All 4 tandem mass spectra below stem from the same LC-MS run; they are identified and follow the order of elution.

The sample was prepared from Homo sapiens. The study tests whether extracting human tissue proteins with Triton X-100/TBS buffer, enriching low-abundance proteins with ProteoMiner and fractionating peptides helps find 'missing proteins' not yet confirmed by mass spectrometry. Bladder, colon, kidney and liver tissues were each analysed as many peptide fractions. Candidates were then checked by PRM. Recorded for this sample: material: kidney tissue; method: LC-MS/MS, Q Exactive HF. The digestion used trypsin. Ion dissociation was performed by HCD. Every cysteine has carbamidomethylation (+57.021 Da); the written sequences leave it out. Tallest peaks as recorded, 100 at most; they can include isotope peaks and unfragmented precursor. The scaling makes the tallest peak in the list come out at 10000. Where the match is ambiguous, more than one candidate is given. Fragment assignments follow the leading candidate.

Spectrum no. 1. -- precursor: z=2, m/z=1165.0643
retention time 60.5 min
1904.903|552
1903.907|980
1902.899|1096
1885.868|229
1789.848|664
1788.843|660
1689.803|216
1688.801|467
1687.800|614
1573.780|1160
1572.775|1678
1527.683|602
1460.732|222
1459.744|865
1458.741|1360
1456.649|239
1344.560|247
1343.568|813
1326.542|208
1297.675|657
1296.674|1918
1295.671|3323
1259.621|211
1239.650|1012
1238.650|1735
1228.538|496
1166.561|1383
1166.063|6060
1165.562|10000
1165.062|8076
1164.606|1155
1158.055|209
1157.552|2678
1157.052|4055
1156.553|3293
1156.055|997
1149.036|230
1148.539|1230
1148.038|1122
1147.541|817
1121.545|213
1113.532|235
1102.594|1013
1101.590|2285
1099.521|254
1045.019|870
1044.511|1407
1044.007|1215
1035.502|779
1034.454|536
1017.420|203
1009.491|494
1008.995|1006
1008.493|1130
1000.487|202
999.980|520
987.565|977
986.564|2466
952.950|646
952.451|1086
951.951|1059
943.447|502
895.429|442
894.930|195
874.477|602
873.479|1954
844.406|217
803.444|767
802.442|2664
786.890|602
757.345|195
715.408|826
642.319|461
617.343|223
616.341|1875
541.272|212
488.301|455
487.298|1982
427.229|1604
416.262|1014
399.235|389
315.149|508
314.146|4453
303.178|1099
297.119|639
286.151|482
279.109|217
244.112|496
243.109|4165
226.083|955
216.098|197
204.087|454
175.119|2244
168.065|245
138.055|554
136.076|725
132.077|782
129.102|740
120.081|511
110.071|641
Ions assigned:
175.119 y1
303.178 y2
416.262 y3
487.298 y4
616.341 y5
715.408 y6
802.442 y7
873.479 y8
986.564 y9
1101.590 y10
1238.650 y11
1295.671 y12
1458.741 y13
1572.775 y14
786.890 y14++
1687.800 y15
844.406 y15++
1788.843 y16
894.930 y16++
1902.899 y17
951.951 y17++
1008.493 y18++
1044.007 y19++
243.109 b2
314.146 b3
427.229 b4
541.272 b5
642.319 b6
757.345 b7
1034.454 b9
1228.538 b11
1343.568 b12
1456.649 b13
1527.683 b14
399.235 y3-NH3
1885.868 y17-NH3
943.447 y17-NH3++
999.980 y18-NH3++
1035.502 y19-NH3++
1099.521 y20-NH3++
226.083 b2-NH3
297.119 b3-NH3
1017.420 b9-NH3
1326.542 b12-NH3
286.151 a3
1156.055 precursor-H2O++
1156.553 precursor-NH3++
1165.062 precursor++
216.098 internal NT
110.071 Imm-H
136.076 Imm-Y
244.112 b2 isotope
315.149 b3 isotope
488.301 y4 isotope
617.343 y5 isotope
803.444 y7 isotope
874.477 y8 isotope
952.451 y17++ isotope
952.950 y17++ 2nd isotope
987.565 y9 isotope
1000.487 y18-NH3++ isotope
1008.995 y18++ isotope
1009.491 y18++ 2nd isotope
1044.511 y19++ isotope
1045.019 y19++ 2nd isotope
1102.594 y10 isotope
1157.052 precursor-NH3++ isotope
1157.552 precursor-NH3++ 2nd isotope
1158.055 precursor-NH3++ 3rd isotope
1165.562 precursor++ isotope
1166.063 precursor++ 2nd isotope
1166.561 precursor++ 3rd isotope
1239.650 y11 isotope
1296.674 y12 isotope
1297.675 y12 2nd isotope
1344.560 b12 isotope
1459.744 y13 isotope
1573.780 y14 isotope
1688.801 y15 isotope
1689.803 y15 2nd isotope
1789.848 y16 isotope
1903.907 y17 isotope
1904.903 y17 2nd isotope
Peptide: NQALNTDNYGHDLASVQ(deam)ALQR
Reliability: very high, 99%

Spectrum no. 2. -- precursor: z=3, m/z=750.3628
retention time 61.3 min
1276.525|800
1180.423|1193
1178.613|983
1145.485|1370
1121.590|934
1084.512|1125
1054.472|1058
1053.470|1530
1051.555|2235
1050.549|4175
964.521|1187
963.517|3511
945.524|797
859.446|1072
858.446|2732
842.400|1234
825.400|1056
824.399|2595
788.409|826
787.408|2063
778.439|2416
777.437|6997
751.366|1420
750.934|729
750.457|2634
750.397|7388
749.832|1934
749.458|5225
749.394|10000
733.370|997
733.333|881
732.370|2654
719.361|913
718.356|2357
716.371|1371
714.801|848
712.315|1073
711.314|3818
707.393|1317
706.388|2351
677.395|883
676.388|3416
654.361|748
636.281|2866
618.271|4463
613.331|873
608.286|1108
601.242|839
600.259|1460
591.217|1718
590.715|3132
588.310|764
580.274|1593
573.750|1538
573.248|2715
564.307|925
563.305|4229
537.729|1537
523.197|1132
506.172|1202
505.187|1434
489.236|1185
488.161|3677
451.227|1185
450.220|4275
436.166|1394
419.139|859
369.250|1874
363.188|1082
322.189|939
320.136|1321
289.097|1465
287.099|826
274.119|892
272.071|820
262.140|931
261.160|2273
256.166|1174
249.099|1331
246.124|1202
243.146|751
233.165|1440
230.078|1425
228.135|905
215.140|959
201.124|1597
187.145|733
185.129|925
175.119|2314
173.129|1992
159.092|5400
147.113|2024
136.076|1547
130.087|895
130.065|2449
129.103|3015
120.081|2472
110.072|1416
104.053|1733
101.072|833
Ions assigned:
147.113 y1
262.140 y2
363.188 y3
450.220 y4
563.305 y5
676.388 y6
777.437 y7
963.517 y8
1050.549 y9
1121.590 y10
1178.613 y11
129.103 y1-H2O
130.087 y1-NH3
580.274 b5-H2O
711.314 b6-H2O
824.399 b7-H2O
1053.470 b9-H2O
287.099 internal NDG
104.053 Imm-M
159.092 Imm-W
451.227 y4 isotope
564.307 y5 isotope
677.395 y6 isotope
712.315 b6-H2O isotope
778.439 y7 isotope
825.400 b7-H2O isotope
964.521 y8 isotope
1051.555 y9 isotope
1054.472 b9-H2O isotope
Peptide: EPNKEMINDGASWTIISTDK
Reliability: very high, 99%

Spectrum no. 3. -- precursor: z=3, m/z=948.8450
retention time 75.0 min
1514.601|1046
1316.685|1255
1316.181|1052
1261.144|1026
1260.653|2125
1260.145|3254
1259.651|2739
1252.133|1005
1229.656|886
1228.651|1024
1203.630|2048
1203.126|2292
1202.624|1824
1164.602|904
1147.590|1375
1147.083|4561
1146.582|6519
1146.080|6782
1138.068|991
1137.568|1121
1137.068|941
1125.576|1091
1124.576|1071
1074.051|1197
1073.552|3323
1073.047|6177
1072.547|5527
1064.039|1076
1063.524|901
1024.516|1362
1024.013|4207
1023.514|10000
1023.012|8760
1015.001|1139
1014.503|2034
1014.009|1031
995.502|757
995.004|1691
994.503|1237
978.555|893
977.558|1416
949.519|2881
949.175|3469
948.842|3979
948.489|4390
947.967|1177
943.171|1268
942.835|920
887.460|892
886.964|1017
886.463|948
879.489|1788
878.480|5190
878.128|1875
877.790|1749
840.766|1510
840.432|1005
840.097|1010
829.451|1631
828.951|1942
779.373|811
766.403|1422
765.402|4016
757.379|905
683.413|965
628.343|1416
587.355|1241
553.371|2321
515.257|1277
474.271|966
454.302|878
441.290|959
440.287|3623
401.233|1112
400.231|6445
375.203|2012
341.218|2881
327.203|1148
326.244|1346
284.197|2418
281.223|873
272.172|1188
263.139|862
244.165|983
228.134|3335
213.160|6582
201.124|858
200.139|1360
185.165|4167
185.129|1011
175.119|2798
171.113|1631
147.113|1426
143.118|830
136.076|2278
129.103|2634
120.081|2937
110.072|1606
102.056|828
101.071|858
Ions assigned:
175.119 y1
272.172 y2
400.231 y3
515.257 y4
628.343 y5
765.402 y6
878.480 y7
977.558 y8
1228.651 y10
828.951 y14++
886.463 y15++
994.503 y17++
1023.012 y18++
1072.547 y19++
1146.080 y20++
1202.624 y21++
1259.651 y22++
840.097 y22+++
1316.181 y23++
877.790 y23+++
213.160 b2
326.244 b3
440.287 b4
553.371 b5
1014.009 y18-H2O++
1014.503 y18-NH3++
1064.039 y19-NH3++
1137.068 y20-H2O++
683.413 b6-NH3
185.165 a2
942.835 precursor-NH3+++
200.139 internal IN-CO
228.134 internal IN
341.218 internal LIN
375.203 internal NLF
454.302 internal LINL
474.271 internal NLFV
101.071 Imm-Q
110.072 Imm-H
120.081 Imm-F
401.233 y3 isotope
441.290 b4 isotope
766.403 y6 isotope
829.451 y14++ isotope
840.432 y22+++ isotope
840.766 y22+++ 2nd isotope
878.128 y23+++ isotope
879.489 y7 isotope
886.964 y15++ isotope
887.460 y15++ 2nd isotope
943.171 precursor-NH3+++ isotope
978.555 y8 isotope
995.004 y17++ isotope
995.502 y17++ 2nd isotope
1015.001 y18-NH3++ isotope
1023.514 y18++ isotope
1024.013 y18++ 2nd isotope
1024.516 y18++ 3rd isotope
1073.047 y19++ isotope
1073.552 y19++ 2nd isotope
1074.051 y19++ 3rd isotope
1137.568 y20-H2O++ isotope
1138.068 y20-H2O++ 2nd isotope
1146.582 y20++ isotope
1147.083 y20++ 2nd isotope
1147.590 y20++ 3rd isotope
1203.126 y21++ isotope
1203.630 y21++ 2nd isotope
1229.656 y10 isotope
1260.145 y22++ isotope
1260.653 y22++ 2nd isotope
1261.144 y22++ 3rd isotope
1316.685 y23++ isotope
Peptide: VLINLFVGTDDKNSVNHVIHIDQPR as its M+1 isotope
Reliability: high, 90%

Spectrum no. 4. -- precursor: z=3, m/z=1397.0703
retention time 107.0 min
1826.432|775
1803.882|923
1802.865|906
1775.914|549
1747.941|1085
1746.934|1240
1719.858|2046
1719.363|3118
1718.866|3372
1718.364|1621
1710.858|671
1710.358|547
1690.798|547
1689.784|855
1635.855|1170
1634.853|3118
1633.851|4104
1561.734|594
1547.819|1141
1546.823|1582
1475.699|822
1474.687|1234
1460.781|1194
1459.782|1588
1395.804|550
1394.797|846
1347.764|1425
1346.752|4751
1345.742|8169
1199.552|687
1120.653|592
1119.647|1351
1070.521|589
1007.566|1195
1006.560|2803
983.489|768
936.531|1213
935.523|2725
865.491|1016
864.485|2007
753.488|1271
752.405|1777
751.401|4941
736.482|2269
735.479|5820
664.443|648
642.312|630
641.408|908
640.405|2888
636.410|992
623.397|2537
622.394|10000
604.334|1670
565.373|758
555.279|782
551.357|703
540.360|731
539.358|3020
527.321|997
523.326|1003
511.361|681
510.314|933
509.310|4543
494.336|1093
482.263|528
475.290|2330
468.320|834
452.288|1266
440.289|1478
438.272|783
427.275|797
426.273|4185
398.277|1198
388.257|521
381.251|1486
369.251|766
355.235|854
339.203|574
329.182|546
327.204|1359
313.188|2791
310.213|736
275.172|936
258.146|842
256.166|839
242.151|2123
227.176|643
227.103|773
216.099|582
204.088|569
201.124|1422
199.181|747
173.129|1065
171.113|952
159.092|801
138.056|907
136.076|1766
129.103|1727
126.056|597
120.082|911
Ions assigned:
275.172 y2
388.257 y3
475.290 y4
604.334 y5
751.401 y6
864.485 y7
935.523 y8
1006.560 y9
1119.647 y10
1345.742 y12
1459.782 y13
1546.823 y14
1633.851 y15
1746.934 y16
1718.364 y31++
171.113 b2
242.151 b3
313.188 b4
426.273 b5
539.358 b6
640.405 b7
753.488 b8
1394.797 b14
129.103 y1-H2O
258.146 y2-NH3
622.394 b7-H2O
735.479 b8-H2O
398.277 a5
511.361 a6
173.129 internal IS-CO
199.181 internal LL-CO
201.124 internal IS
216.099 internal QS
227.103 internal PE
227.176 internal LL
256.166 internal AAL
329.182 internal AEK
355.235 internal VAAL
369.251 internal AALL
482.263 internal PELAA
555.279 internal PEAEK
642.312 internal PEAEKS
120.082 Imm-F
427.275 b5 isotope
540.360 b6 isotope
623.397 b7-H2O isotope
641.408 b7 isotope
736.482 b8-H2O isotope
752.405 y6 isotope
865.491 y7 isotope
936.531 y8 isotope
1007.566 y9 isotope
1120.653 y10 isotope
1346.752 y12 isotope
1347.764 y12 2nd isotope
1395.804 b14 isotope
1460.781 y13 isotope
1547.819 y14 isotope
1634.853 y15 isotope
1635.855 y15 2nd isotope
1718.866 y31++ isotope
1719.363 y31++ 2nd isotope
1719.858 y31++ 3rd isotope
1747.941 y16 isotope
Peptide: AVAALLTIPEAEKSPLMSEFQSQISSNPELAAIFESIQK as its M+1 isotope
Reliability: high, 90%